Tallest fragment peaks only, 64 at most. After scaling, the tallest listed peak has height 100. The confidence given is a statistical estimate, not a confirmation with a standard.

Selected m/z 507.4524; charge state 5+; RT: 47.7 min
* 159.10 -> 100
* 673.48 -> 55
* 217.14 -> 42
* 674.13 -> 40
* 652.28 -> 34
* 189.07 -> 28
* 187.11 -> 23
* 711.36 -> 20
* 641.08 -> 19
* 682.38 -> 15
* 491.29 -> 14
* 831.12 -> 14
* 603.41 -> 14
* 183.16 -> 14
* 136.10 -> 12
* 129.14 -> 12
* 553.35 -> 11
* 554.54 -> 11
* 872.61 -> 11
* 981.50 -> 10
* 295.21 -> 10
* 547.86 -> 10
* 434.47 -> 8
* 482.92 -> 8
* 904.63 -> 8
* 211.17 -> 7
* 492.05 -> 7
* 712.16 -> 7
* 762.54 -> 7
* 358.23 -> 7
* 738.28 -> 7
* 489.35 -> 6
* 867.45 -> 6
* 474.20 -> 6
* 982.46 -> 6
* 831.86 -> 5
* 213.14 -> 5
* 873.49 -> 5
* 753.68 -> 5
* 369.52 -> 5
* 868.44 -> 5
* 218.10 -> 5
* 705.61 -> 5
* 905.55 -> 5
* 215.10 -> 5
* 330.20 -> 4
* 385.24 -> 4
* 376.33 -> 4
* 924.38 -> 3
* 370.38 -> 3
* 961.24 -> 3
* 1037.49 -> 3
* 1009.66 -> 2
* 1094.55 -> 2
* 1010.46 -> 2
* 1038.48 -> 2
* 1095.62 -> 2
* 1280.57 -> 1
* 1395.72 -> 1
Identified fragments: 553.35 = y4, 682.38 = y5 +E, 867.45 = y7 +GK, 434.47 = y7++, 981.50 = y8 +N, 491.29 = y8++, 1094.55 = y9 +L, 547.86 = y9++, 1280.57 = y10 +W, 641.08 = y10++, 1395.72 = y11 +D, 762.54 = y12++ +Q, 831.12 = y13++ +H, 904.63 = y14++ +M[Oxidation], 603.41 = y14+++, 961.24 = y15++ +I, 1009.66 = y16++ +P, 673.48 = y16+++, 187.11 = b2 +SV, 385.24 = b4-H2O, 711.36 = b12-H2O++ or y17+++, 159.10 = imm(W), 982.46 = y8 iso1, 1095.62 = y9 iso1
Likeliest peptide: SVSELPIM[Oxidation]HQDWLNGKEFKCR
How sure: near certain
Alternative assignments: none
Modified residues: oxidation on M8
Molecular formula: C111H173N31O33S2
Precursor error: +0.1 ppm
Explained intensity: 51%
Backbone bonds with an ion: 13 of 20
Neutral mass: 2532.226 Da

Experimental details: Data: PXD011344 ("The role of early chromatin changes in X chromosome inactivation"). Source species: Mus musculus. Conditions of this sample: strain: TX1072 female embryonic stem cell line or derived clone; material: embryonic stem cell nuclear extract; extract: anti-FLAG immunoprecipitation, on-bead digest. The protease used was trypsin. The peptide ions were fragmented by HCD; the mass spectrometer was Orbitrap Fusion. Fragments were measured at unit resolution, so match them within 0.5 m/z.